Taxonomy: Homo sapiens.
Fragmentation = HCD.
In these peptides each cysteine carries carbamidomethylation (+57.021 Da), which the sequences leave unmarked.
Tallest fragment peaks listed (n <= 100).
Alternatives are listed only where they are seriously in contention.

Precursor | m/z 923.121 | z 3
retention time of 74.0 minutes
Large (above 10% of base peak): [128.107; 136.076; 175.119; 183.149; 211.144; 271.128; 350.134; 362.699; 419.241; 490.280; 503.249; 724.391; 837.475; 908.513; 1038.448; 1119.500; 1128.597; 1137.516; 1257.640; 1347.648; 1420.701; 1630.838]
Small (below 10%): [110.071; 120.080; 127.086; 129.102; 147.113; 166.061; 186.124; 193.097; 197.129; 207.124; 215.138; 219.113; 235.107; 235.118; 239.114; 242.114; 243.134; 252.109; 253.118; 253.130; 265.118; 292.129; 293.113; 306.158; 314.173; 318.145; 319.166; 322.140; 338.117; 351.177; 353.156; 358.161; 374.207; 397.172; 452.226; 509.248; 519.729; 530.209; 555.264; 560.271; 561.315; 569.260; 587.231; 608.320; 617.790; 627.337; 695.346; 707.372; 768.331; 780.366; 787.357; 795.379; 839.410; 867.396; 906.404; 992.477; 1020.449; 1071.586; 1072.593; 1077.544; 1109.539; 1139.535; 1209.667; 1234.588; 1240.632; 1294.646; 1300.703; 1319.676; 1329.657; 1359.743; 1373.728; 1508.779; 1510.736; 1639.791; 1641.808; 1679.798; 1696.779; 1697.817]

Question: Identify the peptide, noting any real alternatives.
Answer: [+42.0106]-LDSGDGVTHNVPIYEGYALPHAIMR, probability 0.99

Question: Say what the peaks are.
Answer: 110.071: Imm-H; 128.107: a1; 136.076: Imm-Y; 175.119: y1; 183.149: internal PI-CO; 197.129: internal VP; 207.124: internal PH-CO; 211.144: internal PI; 235.107: internal YA; 235.118: internal PH; 239.114: internal TH; 243.134: a2; 252.109: internal HN; 253.118: b2-H2O; 265.118: internal YE-CO; 271.128: b2; 292.129: internal GYA; 293.113: internal YE; 306.158: y2; 314.173: y5²⁺; 350.134: internal YEG; 351.177: internal HNV; 353.156: internal THN; 358.161: b3; 362.699: y6²⁺; 374.207: internal PIY; 397.172: b4-H2O; 419.241: y3; 452.226: internal VTHN; 490.280: y4; 503.249: internal PIYE; 519.729: b10²⁺; 530.209: b5; 560.271: internal PIYEG; 569.260: b11²⁺; 587.231: b6; 617.790: b12²⁺; 627.337: y5; 707.372: y6-NH3; 724.391: y6; 837.475: y7; 908.513: y8; 1038.448: b10; 1119.500: b11-H2O; 1128.597: y10; 1137.516: b11; 1139.535: b21²⁺; 1257.640: y11; 1347.648: b13; 1420.701: y12; 1630.838: y14; 1696.779: b16

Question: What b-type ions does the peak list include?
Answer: b2, b3, b5, b6, b10, b11, b12, b13, b16 and b21.

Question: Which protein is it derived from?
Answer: Actin, alpha skeletal muscle (ACTA1, P68133), residues 155 to 179 (not unique: other genes encoding it, 3).

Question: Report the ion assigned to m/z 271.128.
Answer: m/z 271.128: b2, the first 2 residues (LD), charge 1+.